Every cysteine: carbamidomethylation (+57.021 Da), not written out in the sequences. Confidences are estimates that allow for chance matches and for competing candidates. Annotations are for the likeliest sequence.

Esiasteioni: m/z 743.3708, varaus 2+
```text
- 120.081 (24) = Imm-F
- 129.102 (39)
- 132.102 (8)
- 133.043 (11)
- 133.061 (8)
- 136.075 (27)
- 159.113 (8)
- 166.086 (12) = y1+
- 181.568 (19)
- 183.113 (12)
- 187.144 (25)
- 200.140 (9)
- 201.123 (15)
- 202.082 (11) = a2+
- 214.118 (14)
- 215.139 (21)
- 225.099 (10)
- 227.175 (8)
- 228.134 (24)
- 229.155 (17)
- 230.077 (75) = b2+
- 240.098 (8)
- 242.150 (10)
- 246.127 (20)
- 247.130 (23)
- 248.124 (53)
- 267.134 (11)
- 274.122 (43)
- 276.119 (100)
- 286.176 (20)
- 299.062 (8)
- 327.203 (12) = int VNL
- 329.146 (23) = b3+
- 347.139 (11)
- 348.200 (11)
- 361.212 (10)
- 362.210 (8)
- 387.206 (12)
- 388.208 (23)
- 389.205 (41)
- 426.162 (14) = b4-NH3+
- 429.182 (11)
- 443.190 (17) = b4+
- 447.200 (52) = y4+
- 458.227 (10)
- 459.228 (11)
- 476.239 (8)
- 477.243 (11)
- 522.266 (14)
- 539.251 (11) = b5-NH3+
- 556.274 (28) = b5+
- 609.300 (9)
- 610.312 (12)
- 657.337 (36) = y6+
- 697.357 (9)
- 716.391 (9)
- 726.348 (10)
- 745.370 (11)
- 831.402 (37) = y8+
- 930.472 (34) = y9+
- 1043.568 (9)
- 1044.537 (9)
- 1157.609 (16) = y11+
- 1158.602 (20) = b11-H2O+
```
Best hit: DNVNLVSSPIHSGF, probability 99%
Elemental formula: C65H100N18O22; Theoretical neutral mass: 1484.7260 Da; Mass error: +0.7 ppm; Matched intensity: 34%; Cleavages seen: 8 of 13; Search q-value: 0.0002; Protein: Ankyrin-3 (ANK3, Q12955); Residues: 971-984; Species: Homo sapiens

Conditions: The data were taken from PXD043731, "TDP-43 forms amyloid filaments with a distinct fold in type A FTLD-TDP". The biological material was derived from Homo sapiens. Proteins were cut into peptides with chymotrypsin. MS2 spectra: HCD, acquired on Orbitrap Eclipse.